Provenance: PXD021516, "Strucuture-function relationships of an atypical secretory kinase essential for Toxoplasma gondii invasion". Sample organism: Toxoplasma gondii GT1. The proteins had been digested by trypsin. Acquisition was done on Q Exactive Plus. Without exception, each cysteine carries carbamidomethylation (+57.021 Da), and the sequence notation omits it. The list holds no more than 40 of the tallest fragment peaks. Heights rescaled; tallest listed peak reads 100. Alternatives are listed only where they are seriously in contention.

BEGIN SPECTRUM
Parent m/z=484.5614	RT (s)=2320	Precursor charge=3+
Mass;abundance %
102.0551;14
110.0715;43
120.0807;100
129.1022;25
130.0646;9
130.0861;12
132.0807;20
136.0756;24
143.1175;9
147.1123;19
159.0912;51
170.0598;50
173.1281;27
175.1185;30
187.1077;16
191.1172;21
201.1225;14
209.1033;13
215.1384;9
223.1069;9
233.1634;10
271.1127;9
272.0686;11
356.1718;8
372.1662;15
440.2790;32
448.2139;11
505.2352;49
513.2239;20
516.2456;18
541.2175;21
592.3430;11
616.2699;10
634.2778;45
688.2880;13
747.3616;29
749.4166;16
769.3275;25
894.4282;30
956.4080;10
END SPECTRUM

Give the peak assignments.
175.1185 is y1 +R | 448.2139 is y4 +GSE | 505.2352 is y5 +G | 634.2778 is y6 +E | 747.3616 is y7 +L | 894.4282 is y8 +F | 516.2456 is y9++ +H | 616.2699 is y6-H2O | 209.1033 is internal AH | 356.1718 is internal AHF | 372.1662 is internal YAH | 102.0551 is Imm-E | 110.0715 is Imm-H | 120.0807 is Imm-F | 136.0756 is Imm-Y | 159.0912 is Imm-W

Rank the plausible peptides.
WYAHFLEGGSER (confidence 99%)